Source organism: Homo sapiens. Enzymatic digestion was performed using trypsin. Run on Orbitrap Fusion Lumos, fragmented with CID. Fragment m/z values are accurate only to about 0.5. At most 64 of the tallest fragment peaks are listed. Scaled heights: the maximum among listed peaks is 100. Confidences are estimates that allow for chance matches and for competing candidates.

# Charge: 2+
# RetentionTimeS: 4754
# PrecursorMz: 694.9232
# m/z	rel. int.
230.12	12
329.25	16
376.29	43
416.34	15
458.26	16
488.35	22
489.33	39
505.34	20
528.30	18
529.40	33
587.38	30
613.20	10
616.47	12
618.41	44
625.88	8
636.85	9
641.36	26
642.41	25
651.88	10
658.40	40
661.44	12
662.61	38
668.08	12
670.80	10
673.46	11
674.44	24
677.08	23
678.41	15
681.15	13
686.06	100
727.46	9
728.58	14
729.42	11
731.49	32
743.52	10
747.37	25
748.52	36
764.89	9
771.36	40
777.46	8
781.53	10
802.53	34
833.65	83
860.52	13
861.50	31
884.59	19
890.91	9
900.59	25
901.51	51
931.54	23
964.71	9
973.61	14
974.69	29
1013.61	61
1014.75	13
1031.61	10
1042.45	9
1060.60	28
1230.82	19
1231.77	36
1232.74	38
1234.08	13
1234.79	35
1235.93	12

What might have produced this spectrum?
[TMT6plex]-VEEAILEK[TMT6plex]
Estimated confidence: very high, 99%

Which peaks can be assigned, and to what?
686.06: prec-H2O++, 1013.61: b7, 618.41: y3, 376.29: y1, 771.36: b5, 658.40: b4, 802.53: y5, 731.49: y4, 587.38: b3, 1060.60: y7, 931.54: y6, 505.34: y2, 884.59: b6, 329.25: b1, 458.26: b2, 1014.75: b7 13C